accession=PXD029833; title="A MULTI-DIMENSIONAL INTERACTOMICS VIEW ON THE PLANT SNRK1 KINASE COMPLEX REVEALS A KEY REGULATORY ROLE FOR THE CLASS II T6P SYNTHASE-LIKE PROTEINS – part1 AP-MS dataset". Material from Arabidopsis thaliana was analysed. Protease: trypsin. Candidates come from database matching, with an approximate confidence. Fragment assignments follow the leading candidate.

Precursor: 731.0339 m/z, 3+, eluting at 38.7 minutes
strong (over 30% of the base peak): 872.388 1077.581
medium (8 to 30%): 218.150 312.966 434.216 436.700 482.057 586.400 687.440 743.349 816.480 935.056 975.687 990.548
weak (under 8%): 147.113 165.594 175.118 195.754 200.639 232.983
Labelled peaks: [(147.113, "y1 +K"), (218.150, "y2 +A"), (687.440, "y7"), (816.480, "y8 +E"), (990.548, "y10 +SS"), (1077.581, "y11 +S"), (434.216, "b3 +NRY"), (743.349, "b6 +PPD"), (872.388, "b7 +E"), (436.700, "b7^2+")]
Candidates:
  NRYPPDEIESSSETAALIAK (confident, 99%)
PTMs: none
Precursor mass error: -0.3 ppm
Share of listed intensity explained: 74%
Bond coverage: 9 of 19
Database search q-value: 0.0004
Measured neutral mass: 2190.080 Da